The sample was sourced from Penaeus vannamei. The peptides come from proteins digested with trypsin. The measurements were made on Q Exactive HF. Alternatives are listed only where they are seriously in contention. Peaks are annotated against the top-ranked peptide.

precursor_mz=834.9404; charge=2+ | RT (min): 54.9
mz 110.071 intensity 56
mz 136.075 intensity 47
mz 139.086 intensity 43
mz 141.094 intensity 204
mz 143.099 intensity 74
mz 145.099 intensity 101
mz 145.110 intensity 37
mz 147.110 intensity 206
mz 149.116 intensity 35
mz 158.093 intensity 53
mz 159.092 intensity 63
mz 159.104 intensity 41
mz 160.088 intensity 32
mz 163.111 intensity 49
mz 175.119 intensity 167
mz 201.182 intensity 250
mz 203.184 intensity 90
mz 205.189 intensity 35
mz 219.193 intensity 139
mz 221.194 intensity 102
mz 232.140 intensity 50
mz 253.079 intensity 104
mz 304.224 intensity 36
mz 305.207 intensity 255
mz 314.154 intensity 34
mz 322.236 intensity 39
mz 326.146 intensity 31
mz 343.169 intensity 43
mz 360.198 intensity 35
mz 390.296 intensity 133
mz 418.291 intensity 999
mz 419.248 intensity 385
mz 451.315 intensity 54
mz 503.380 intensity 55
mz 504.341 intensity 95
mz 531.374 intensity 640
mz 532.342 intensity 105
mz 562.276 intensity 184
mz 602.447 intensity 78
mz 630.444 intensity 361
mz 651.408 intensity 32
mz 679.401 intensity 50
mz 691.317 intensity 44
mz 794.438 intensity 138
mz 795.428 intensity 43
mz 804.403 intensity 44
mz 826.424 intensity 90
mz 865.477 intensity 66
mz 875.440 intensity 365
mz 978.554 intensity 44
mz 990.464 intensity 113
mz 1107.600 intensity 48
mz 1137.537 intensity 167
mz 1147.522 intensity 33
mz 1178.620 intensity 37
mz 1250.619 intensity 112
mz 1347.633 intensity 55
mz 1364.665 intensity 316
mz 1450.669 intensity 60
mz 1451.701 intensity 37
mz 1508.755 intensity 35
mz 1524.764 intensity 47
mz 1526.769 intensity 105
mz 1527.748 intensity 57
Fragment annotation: 158.093 y1-NH3 | 175.119 y1 | 232.140 y2 | 343.169 y3-NH3 | 360.198 y3 | 504.341 a2 | 532.342 b2 | 562.276 y5 | 651.408 a3 | 679.401 b3 | 691.317 y6 | 794.438 b4 | 804.403 y7 | 826.424 p-NH3++ | 865.477 b5 | 875.440 y8 | 978.554 b6 | 990.464 y9 | 1107.600 b7 | 1137.537 y10 | 1178.620 b8 | 1250.619 y11
Best candidate: [iTRAQ8plex]-NLFDALEAMQGR, 99%
Modifications: an iTRAQ 8-plex tag on the N-terminus; Monoisotopic mass: 1667.8608 Da; Explained intensity: 27%; Cleavages seen: 11 of 11; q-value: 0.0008; Taxon: Penaeus vannamei; Stretches of unproven order: none